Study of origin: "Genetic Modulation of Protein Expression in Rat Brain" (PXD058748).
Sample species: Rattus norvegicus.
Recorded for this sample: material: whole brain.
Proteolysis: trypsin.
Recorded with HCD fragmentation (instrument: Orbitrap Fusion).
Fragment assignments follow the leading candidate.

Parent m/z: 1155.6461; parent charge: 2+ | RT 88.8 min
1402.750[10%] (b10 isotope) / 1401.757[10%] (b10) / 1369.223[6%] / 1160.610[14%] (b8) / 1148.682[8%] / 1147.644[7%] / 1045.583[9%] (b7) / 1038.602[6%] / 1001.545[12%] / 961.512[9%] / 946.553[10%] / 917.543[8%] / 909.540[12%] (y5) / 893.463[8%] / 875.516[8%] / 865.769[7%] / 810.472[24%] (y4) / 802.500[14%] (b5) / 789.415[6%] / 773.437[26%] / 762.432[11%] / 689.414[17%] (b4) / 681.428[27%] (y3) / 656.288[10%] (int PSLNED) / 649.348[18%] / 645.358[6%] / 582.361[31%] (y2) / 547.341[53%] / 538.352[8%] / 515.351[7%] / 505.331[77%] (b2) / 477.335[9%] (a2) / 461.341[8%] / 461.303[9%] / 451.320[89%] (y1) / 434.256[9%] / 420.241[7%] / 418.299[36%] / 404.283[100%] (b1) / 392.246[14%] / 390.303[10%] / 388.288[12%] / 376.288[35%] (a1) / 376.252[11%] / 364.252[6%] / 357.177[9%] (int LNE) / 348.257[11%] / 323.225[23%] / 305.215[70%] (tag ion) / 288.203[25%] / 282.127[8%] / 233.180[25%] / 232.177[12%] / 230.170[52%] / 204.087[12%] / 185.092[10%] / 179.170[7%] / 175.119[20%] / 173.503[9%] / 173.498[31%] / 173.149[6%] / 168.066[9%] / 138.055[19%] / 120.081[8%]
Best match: [TMTpro]-VTPSLNEDLQVEVMK[TMTpro] - 99%
Monoisotopic mass: 2309.2798 Da; Error: -0.9 ppm; Intensity explained: 47%; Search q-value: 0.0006; Source protein: ARFGEF family member 3 (Arfgef3, A0A8I5ZMK5); Species: Rattus norvegicus; Observed mass: 2309.278 Da; Residues the ladder does not order: P3-S4, N6-E7, L9-Q10